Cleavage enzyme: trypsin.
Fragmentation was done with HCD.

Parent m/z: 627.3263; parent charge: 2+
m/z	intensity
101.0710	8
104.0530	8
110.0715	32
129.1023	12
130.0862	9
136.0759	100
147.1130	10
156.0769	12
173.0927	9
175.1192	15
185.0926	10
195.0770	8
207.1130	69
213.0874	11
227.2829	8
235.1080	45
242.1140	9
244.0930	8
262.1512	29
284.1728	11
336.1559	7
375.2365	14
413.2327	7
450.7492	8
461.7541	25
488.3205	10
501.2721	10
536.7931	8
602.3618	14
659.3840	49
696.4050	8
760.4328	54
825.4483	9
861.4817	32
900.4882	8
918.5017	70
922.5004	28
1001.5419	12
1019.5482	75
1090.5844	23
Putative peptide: YATGTTGNLISR
Chance of being right: 99%
Not ruled out: none close
Modified residues: none; Error: -2.5 ppm; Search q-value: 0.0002; Neutral mass: 1252.638 Da
Peaks accounted for: Imm-Y (136.0759), internal AT (173.0927), y1 (175.1192), a2 (207.1130), b2 (235.1080), y2 (262.1512), b3 (336.1559), y3 (375.2365), y9-H2O²⁺ (450.7492), y4 (488.3205), y10-H2O²⁺ (501.2721), y11-H2O²⁺ (536.7931), y5 (602.3618), y6 (659.3840), y7 (760.4328), y8 (861.4817), y9-H2O (900.4882), y9 (918.5017), y10-H2O (1001.5419), y10 (1019.5482), y11 (1090.5844)